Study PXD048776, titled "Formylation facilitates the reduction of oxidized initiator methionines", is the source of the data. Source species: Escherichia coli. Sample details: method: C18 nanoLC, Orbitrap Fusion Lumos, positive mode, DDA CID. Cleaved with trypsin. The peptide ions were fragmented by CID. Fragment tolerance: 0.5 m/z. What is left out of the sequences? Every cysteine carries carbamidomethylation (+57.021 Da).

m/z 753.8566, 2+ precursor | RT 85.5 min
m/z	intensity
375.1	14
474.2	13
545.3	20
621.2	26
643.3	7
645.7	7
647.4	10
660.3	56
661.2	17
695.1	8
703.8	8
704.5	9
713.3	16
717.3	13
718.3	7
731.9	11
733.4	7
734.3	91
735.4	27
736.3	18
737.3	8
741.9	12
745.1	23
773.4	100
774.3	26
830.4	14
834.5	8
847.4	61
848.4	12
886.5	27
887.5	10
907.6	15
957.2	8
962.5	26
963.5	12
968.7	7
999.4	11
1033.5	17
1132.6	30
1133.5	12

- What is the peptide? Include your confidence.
  NDDYLILDAVNNQ 0.99

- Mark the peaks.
  y3 375.1
y4 474.2
y5 545.3
y6 660.3
y7 773.4
y8 886.5
y9 999.4
b5 621.2
b6 734.3
b7 847.4
b8 962.5
b9 1033.5
b10 1132.6
y6-NH3 643.3
b6-NH3 717.3
b7-NH3 830.4
parent-H2O^2+ 745.1
y6 isotope 661.2
b6-NH3 isotope 718.3
b6 isotope 735.4
y7 isotope 774.3
b7 isotope 848.4
y8 isotope 887.5
b8 isotope 963.5
b10 isotope 1133.5

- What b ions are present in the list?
  b5, b6, b7, b8, b9 and b10.

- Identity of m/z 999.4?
  Ion: y9. m/z: 999.4. Corresponds to the last 9 residues (LILDAVNNQ), charge 1+.

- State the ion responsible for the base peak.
  m/z 773.4 is y7: the last 7 residues (LDAVNNQ), charge 1+.

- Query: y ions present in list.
  y3, y4, y5, y6, y7, y8 and y9.